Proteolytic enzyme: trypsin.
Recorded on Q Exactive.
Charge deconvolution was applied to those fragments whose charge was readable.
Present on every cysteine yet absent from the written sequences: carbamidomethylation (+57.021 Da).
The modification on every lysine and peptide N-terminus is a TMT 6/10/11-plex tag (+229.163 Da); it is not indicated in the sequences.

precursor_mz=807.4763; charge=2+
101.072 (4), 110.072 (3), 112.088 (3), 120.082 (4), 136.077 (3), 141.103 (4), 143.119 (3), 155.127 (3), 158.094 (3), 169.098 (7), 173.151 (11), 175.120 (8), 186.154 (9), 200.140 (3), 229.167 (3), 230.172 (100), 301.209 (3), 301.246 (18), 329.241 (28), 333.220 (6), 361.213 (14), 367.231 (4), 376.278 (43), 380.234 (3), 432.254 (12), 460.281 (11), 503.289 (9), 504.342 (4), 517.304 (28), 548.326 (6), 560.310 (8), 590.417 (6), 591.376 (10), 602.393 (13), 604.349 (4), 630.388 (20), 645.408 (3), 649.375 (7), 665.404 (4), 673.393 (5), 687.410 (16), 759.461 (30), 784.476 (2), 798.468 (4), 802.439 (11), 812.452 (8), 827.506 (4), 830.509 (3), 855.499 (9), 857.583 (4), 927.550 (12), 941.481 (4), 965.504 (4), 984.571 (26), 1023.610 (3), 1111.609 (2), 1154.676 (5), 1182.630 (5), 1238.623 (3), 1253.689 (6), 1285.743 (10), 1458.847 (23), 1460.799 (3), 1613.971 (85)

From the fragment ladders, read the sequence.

The precursor ion (m/z 807.4763, charge 2+) has a neutral mass of 1612.938 Da.

From a start of water plus a proton (19.018), the y ions read from the C-terminal end:
y1 376.278: +357.260 = K(+229.16)
y2 504.342: +128.064 = Q
y3 591.376: +87.034 = S
y5 759.461: +168.085 = tentatively A + P, order unknown
y7 927.550: +168.089 = tentatively A + P, order unknown
y8 984.571: +57.021 = G
y10 1154.676: +170.105 = tentatively A + V, or G + L/I, order unknown
Spacing between the final y ion and MH+: 459.27 = tentatively E + T, or M + V, after taking off the terminal +229.16, order unknown

b ladder (N-terminus first), start = proton (1.007):
b1 329.241: +328.234 = V with the terminal +229.16
b2 460.281: +131.040 = M
b3 517.304: +57.023 = G
b4 630.388: +113.084 = L/I
b5 687.410: +57.022 = G
b7 855.499: +168.089 = tentatively A + P, order unknown

Reading, N- to C-terminus: VMGLG{168.089}{168.085}SQK (unresolved stretches are given as masses). Read L as L or I.

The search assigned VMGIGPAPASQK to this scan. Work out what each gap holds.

168.089 = PA (calculated 168.090)
168.085 = PA (calculated 168.090)
The peptide's calculated mass is 1612.938 Da.

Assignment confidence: firm
Fragment ions:
101.07,imm. Q
230.17,intact tag
301.25,a1
329.24,b1
376.28,y1
460.28,b2
504.34,y2
517.30,b3
591.38,y3
602.39,a4
630.39,b4
687.41,b5
759.46,y5
798.47,precursor-H2O++
827.51,a7
855.50,b7
927.55,y7
984.57,y8
1154.68,y10